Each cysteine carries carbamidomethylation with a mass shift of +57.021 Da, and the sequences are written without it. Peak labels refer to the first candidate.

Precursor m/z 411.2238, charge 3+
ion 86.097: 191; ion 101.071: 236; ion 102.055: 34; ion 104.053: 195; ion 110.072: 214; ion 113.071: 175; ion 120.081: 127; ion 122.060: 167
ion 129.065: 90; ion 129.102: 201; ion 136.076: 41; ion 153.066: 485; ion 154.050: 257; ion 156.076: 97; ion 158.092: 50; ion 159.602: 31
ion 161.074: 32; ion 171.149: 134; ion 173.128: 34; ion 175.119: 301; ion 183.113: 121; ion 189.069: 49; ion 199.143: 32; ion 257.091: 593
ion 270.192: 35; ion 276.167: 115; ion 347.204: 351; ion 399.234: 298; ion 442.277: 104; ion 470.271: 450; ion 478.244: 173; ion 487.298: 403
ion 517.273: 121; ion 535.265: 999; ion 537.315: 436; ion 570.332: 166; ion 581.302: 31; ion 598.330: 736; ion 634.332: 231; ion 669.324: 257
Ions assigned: immonium L/I at 86.097, immonium Q at 101.071, immonium E at 102.055, immonium M at 104.053, y1-NH3 at 158.092, int. GM-CO at 161.074, y1 at 175.119, int. GM at 189.069, b2 at 270.192, y2 at 276.167, y3 at 347.204, b3 at 399.234, a4 at 442.277, b4 at 470.271, y4 at 478.244, y5 at 535.265, a5 at 570.332, b5-NH3 at 581.302, b5 at 598.330, y6 at 634.332
Ranking: {"RLEAQVGMATR": "secure"}
Modified residues: none; Formula: C50H90N18O16S; Error: -0.6 ppm; Bond coverage: 9 of 10; Precursor neutral mass: 1230.650 Da

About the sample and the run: The specimen is from Homo sapiens. Sample conditions: material: cerebrospinal fluid. Proteins were cut into peptides with trypsin. The measurements were made on Q Exactive. Multiply charged fragments may be listed at their singly charged m/z, since the data were charge-deconvoluted.